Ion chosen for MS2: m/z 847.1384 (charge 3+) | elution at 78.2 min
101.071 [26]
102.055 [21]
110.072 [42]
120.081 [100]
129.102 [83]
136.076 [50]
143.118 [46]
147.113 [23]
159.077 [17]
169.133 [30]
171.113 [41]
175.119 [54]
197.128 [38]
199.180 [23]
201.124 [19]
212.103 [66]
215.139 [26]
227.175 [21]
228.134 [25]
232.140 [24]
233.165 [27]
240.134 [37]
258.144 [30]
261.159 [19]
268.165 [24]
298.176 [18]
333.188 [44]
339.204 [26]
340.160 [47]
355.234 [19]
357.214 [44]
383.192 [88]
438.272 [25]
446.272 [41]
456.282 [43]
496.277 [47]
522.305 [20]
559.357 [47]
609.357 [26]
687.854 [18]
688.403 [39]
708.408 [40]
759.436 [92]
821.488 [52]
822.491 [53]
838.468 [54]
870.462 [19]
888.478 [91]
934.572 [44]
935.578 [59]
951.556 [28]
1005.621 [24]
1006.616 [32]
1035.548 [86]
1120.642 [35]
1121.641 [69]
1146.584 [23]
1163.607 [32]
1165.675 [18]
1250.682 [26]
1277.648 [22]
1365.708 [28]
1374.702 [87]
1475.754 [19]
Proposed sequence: EKVVPVADIITPNQFEAELLTGR, fairly high, 90%
PTMs: none
Molecular formula: C114H187N29O36
Monoisotopic mass: 2538.3694 Da
Precursor error: +9.5 ppm
Matched intensity: 65%
Backbone bonds with an ion: 18 of 22
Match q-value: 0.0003
Order taken from the database: E1-K2, P5-D8
Peak assignments:
101.071 [26] immonium Q
102.055 [21] a1
110.072 [42] unassigned
120.081 [100] immonium F
129.102 [83] unassigned
136.076 [50] unassigned
143.118 [46] unassigned
147.113 [23] unassigned
159.077 [17] int TG
169.133 [30] int VP-CO
171.113 [41] unassigned
175.119 [54] y1
197.128 [38] int VP
199.180 [23] int II-CO
201.124 [19] unassigned
212.103 [66] int PN
215.139 [26] int IT
227.175 [21] int II
228.134 [25] unassigned
232.140 [24] y2
233.165 [27] unassigned
240.134 [37] b2-H2O
258.144 [30] b2
261.159 [19] unassigned
268.165 [24] b5-H2O²⁺
298.176 [18] unassigned
333.188 [44] y3
339.204 [26] b3-H2O
340.160 [47] int PNQ
355.234 [19] unassigned
357.214 [44] b3
383.192 [88] int PVAD
438.272 [25] b4-H2O
446.272 [41] y4
456.282 [43] b4
496.277 [47] int PVADI
522.305 [20] unassigned
559.357 [47] y5
609.357 [26] int PVADII
687.854 [18] y12²⁺
688.403 [39] y6
708.408 [40] unassigned
759.436 [92] y7
821.488 [52] unassigned
822.491 [53] unassigned
838.468 [54] b8
870.462 [19] y8-H2O
888.478 [91] y8
934.572 [44] unassigned
935.578 [59] unassigned
951.556 [28] b9
1005.621 [24] unassigned
1006.616 [32] unassigned
1035.548 [86] y9
1120.642 [35] unassigned
1121.641 [69] unassigned
1146.584 [23] y10-NH3
1163.607 [32] y10
1165.675 [18] b11
1250.682 [26] unassigned
1277.648 [22] y11
1365.708 [28] unassigned
1374.702 [87] y12
1475.754 [19] y13
Probable second peptide in the scan: GLGTDEDAIISVLAYR (2+, m/z 846.95): b2 (171.113); b3 (228.134); y4 (522.305); y6 (708.408); y7 (821.488); y8 (934.572); y10 (1120.642)

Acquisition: Derived from Sus scrofa domesticus. Experimental condition: strain: primary endometrial cells; material: extracellular vesicles from cell culture medium; medium: DMEM without fetal bovine serum. Cleaved with trypsin. Instrument | Q Exactive.